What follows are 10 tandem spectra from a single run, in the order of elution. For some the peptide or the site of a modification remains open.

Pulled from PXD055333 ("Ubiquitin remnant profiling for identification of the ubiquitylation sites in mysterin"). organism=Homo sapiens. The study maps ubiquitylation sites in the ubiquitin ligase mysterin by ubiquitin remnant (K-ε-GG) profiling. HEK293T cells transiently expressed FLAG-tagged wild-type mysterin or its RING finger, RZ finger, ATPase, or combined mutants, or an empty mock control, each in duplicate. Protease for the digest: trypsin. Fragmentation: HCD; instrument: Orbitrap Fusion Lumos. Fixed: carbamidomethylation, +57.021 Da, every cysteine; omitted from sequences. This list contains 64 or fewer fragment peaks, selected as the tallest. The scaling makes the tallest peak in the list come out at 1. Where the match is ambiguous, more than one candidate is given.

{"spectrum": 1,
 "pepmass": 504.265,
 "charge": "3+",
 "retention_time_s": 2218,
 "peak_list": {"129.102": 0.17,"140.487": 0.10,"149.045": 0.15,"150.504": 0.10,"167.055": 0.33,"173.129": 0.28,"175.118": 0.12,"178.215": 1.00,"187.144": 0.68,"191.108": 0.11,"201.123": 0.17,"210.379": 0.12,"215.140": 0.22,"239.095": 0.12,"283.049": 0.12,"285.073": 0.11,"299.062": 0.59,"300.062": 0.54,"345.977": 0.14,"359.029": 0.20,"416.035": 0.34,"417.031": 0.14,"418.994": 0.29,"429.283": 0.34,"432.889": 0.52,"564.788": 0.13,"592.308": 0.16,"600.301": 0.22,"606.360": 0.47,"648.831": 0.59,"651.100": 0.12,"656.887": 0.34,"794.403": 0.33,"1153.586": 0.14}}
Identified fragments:
- y1, 175.118
- a2, 187.144
- b2, 215.140
- y10+++, 432.889
- y8++, 564.788
- y9++, 600.301
- y10++, 648.831
- b7-NH3, 794.403
ID: LTPADK[GG]AEHMKR - leaning / LTPADKAEHMK[GG]R - doubtful
Positional isomers that this scan does not fully resolve.
Protein's organism: Homo sapiens

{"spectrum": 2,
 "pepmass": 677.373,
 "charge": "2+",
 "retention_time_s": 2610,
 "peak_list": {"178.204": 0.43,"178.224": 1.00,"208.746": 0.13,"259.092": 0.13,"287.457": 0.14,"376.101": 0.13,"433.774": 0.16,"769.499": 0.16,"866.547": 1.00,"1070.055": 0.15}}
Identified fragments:
- b2, 259.092
- y7++, 433.774
- y6, 769.499
- y7, 866.547
ID: EETQPPVALK[GG]K - leaning / EETQPPVALKK[GG] - doubtful
Positional isomers that this scan does not fully resolve.
Protein's organism: Homo sapiens

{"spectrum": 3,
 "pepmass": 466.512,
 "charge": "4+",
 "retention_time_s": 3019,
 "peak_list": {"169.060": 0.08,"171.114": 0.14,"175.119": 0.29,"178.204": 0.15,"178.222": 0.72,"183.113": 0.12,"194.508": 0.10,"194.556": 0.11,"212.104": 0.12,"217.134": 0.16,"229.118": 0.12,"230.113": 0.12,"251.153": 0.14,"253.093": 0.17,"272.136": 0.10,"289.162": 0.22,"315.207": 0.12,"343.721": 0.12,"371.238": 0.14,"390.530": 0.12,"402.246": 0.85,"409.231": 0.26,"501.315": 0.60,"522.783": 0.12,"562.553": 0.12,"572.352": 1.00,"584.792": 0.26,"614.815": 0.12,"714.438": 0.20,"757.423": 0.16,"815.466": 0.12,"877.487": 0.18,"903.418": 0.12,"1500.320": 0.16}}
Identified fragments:
- internal AV, 171.114
- y1, 175.119
- internal TQ-H2O, 212.104
- internal TQ, 230.113
- y2-NH3, 272.136
- y2, 289.162
- b2, 371.238
- y3, 402.246
- y4, 501.315
- y5, 572.352
- b5, 714.438
- y7, 757.423
- b6, 877.487
ID: KK[GG]PFVYTQGQAVLNR - tentative / K[GG]KPFVYTQGQAVLNR - doubtful
Positional isomers that this scan does not fully resolve.
Protein's organism: Homo sapiens

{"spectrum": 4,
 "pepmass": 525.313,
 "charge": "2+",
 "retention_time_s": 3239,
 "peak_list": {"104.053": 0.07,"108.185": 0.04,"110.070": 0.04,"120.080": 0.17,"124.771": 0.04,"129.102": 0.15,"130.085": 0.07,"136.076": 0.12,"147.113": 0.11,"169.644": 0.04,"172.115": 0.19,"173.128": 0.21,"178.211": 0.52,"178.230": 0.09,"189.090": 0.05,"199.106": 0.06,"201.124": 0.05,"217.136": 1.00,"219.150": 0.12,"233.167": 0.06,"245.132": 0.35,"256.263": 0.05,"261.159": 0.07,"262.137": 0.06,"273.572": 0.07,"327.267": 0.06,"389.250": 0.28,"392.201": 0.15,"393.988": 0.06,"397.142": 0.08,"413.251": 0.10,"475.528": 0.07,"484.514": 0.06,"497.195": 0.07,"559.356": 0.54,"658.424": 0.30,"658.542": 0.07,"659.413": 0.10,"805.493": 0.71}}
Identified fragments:
- immonium M, 104.053
- immonium F, 120.080
- y1-H2O, 129.102
- y1-NH3, 130.085
- y1, 147.113
- a2, 217.136
- internal IF-CO, 233.167
- b2, 245.132
- internal IF, 261.159
- y2, 389.250
- b3, 392.201
- internal GIK[GG], 413.251
- y4, 559.356
- y5, 658.424
- y6, 805.493
ID: MIFVGIK[GG]K - confident
Modified residues: a diglycine remnant of ubiquitin on K7
Formula: C49H84N12O11S
Matched intensity: 64%
Bond coverage: 5 of 7
Protein's organism: Homo sapiens

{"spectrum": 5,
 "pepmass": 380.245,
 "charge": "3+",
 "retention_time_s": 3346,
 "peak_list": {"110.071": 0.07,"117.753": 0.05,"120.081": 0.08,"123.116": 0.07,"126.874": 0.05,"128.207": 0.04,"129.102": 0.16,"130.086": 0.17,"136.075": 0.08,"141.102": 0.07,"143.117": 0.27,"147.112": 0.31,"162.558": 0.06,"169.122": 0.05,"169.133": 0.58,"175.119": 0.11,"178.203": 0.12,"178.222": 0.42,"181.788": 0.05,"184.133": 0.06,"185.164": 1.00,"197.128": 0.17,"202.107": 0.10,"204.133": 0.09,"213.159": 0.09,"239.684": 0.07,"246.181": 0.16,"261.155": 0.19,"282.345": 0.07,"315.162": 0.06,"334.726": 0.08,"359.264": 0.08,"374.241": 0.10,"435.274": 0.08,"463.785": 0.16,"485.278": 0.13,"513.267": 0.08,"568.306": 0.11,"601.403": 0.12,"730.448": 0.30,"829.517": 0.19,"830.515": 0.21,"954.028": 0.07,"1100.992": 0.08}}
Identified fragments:
- y1-H2O, 129.102
- y1-NH3, 130.086
- y1, 147.112
- internal PV-CO, 169.133
- a2, 185.164
- internal PV, 197.128
- b2, 213.159
- y2, 246.181
- y3, 359.264
- precursor-H2O+++, 374.241
- y7++, 463.785
- internal PVEK[GG], 568.306
- y4, 601.403
- y5, 730.448
- y6, 829.517
ID: VIPVEK[GG]LVK - confident
Modified residues: a diglycine remnant of ubiquitin on K6
Formula: C53H95N13O14
Matched intensity: 56%
Bond coverage: 7 of 8
Protein's organism: Homo sapiens

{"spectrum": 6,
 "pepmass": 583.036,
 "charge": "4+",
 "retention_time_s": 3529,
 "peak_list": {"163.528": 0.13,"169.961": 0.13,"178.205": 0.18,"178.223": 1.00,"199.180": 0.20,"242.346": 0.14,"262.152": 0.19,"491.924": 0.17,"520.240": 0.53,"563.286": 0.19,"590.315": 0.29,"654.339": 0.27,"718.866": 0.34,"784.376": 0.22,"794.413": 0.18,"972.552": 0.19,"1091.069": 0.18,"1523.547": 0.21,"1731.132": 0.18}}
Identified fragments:
- y2, 262.152
- y4, 520.240
- b11++, 590.315
- b12++, 654.339
- b13++, 718.866
- b14++, 784.376
ID: LRGTADVTHDLQEMK[GG]EESR - fairly confident
Modified residues: a diglycine remnant of ubiquitin on K15
Formula: C94H157N31O36S
Matched intensity: 37%
Bond coverage: 6 of 18
Protein's organism: Homo sapiens

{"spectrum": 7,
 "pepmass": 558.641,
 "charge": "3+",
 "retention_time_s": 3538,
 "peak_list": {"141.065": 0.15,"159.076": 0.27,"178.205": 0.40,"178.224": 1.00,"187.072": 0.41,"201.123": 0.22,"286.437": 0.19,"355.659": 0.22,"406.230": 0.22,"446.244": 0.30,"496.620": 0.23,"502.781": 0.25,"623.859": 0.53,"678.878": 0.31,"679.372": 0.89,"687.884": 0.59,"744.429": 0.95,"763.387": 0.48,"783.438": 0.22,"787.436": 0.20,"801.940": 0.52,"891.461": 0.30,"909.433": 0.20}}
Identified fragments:
- a2, 159.076
- b2, 187.072
- y4, 406.230
- y8++, 446.244
- y12+++, 496.620
- y9++, 502.781
- y10++, 623.859
- y11-H2O++, 678.878
- y11-NH3++, 679.372
- y11++, 687.884
- y12++, 744.429
- y7, 763.387
- b6, 783.438
- y13++, 801.940
ID: ADLQK[GG]LKDELASTK - confident
Modified residues: a diglycine remnant of ubiquitin on K5
Formula: C71H124N20O26
Matched intensity: 68%
Bond coverage: 8 of 13
Protein's organism: Homo sapiens

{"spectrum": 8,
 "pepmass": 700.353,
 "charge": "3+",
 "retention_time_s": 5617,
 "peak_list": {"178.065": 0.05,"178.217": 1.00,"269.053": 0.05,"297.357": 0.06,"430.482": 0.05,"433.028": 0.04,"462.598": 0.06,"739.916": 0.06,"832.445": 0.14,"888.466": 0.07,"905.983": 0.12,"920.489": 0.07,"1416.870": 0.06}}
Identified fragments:
- y11++, 739.916
- y13++, 832.445
- y14++, 905.983
- y6, 920.489
ID: CQFANGIFQLWFHFKR - fairly confident
Modified residues: only the fixed ones
Formula: C101H139N27O21S
Matched intensity: 21%
Bond coverage: 4 of 15
Protein's organism: Homo sapiens

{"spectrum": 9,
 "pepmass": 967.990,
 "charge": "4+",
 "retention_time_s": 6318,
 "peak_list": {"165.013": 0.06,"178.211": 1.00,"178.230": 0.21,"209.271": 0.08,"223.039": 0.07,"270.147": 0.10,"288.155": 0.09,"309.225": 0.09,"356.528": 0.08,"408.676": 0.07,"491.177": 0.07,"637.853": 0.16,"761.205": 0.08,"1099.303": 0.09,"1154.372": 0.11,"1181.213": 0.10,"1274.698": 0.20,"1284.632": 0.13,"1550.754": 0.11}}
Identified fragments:
- b3-H2O, 270.147
- b3, 288.155
- y10++, 637.853
- y10, 1274.698
- y21++, 1284.632
ID: SSILLGSISGGTDIISCFMGHNFSLPVYK[GG]GEIQAR - tentative

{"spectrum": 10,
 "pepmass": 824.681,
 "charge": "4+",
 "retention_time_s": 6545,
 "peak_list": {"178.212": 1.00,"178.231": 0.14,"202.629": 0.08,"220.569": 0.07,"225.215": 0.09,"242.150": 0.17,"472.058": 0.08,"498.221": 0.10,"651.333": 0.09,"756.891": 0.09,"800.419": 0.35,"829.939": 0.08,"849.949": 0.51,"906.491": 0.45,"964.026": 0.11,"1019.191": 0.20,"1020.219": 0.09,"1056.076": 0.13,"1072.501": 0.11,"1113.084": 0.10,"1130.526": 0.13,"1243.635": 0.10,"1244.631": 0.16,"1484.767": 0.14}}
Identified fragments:
- b2, 242.150
- y12++, 756.891
- y13++, 800.419
- y14++, 849.949
- y15++, 906.491
- y18++, 1056.076
- b10, 1072.501
- y21++, 1243.635
- b14, 1484.767
ID: IQPGSQQADFLDALIVSMDVIQHETIGKK[GG] - tentative / IQPGSQQADFLDALIVSMDVIQHETIGK[GG]K - tentative
Positional isomers that this scan does not fully resolve.
Protein's organism: Homo sapiens